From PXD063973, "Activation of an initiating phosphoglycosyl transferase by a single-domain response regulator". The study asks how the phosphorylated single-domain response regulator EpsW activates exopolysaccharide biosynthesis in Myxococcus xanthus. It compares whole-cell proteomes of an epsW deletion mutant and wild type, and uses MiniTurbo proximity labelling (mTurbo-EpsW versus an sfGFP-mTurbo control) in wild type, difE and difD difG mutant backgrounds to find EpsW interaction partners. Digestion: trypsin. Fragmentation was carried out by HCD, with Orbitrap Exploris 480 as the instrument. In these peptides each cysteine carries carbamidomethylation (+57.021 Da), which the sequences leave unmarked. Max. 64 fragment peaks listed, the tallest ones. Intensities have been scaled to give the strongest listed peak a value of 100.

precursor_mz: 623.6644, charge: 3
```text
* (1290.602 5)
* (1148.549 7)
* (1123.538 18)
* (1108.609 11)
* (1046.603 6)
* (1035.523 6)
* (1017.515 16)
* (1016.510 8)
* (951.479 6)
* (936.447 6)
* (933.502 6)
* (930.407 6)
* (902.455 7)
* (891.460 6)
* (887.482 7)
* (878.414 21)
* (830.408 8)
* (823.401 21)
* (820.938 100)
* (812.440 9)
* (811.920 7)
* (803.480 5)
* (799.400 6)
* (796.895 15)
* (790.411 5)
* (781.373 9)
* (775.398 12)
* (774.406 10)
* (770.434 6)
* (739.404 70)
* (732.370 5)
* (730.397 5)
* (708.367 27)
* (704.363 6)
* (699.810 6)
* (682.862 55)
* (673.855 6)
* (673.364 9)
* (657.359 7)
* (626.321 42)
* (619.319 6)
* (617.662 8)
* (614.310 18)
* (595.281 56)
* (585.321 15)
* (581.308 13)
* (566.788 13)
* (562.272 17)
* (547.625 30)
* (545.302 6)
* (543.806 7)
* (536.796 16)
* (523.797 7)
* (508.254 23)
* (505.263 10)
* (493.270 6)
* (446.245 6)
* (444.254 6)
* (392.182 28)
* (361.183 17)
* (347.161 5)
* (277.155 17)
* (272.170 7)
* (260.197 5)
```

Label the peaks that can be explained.
y3 +GER: 361.183
y4 +F: 508.254
y5 +S: 595.281
y6 +L: 708.367
y7 +D: 823.401
y8 +K: 951.479
y10 +GD: 1123.538
y10++: 562.272
y11++ +K: 626.321
y12++ +L: 682.862
y13++ +L: 739.404
y13+++: 493.270
y14++ +Y: 820.938
y14+++: 547.625
y15+++ +L: 585.321
b3 +DLY: 392.182
b4 +L: 505.263
b9: 1046.603
b9++: 523.797
b10++ +D: 581.308
y12-H2O++: 673.855
y13-H2O++: 730.397
y14-H2O++: 811.920
b14-H2O++: 774.406
p-H2O+++: 617.662
internal LY: 277.155

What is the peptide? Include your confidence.
DLYLLKGDKDLSFGER (very strong)